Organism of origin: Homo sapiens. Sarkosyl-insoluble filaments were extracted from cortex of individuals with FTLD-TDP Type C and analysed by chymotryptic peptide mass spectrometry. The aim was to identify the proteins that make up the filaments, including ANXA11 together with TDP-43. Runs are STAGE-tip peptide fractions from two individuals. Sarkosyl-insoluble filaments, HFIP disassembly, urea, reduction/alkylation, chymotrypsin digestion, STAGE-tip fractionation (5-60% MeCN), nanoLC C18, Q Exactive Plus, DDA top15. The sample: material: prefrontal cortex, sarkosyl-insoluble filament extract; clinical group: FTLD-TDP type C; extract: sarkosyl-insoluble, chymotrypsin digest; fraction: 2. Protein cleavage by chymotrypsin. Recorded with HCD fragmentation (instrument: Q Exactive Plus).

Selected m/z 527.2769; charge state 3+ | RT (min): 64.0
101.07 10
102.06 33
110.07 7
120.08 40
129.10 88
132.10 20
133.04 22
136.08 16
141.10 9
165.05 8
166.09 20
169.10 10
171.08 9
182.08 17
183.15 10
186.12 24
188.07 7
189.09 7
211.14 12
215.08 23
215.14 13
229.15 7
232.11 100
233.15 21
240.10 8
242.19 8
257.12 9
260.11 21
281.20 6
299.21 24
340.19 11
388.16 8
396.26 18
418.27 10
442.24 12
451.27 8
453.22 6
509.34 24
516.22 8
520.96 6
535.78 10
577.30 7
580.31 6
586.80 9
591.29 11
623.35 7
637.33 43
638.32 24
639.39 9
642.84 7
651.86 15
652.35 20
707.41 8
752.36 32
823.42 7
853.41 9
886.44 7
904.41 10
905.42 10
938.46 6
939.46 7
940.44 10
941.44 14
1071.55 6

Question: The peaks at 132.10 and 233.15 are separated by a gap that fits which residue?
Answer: Measured gap 101.05 versus residue mass 101.05: a match to threonine (T).

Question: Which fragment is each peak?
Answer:
ion	m/z
a2	232.11
immonium F	120.08
immonium E	102.06
a1	133.04
y2	233.15
b2	260.11
y11-NH3²⁺	652.35
y1	132.10
y11-H2O²⁺	651.86
y2-H2O	215.14
y4	418.27
immonium Q	101.07
b3	388.16
b4	516.22
b7	886.44
y7	823.42

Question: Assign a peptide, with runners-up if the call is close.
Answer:
1. C(cam)VQQLKEFEGKTL: 99%

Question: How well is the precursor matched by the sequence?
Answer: The calculated m/z is 527.2765, so the error is +0.8 ppm.

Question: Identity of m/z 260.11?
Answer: Peak at m/z 260.11, assigned b2: the first 2 residues (CV), charge 1+.

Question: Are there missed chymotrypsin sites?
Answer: It contains 2, located after L5 and F8.

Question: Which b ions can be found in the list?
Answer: b2, b3, b4 and b7.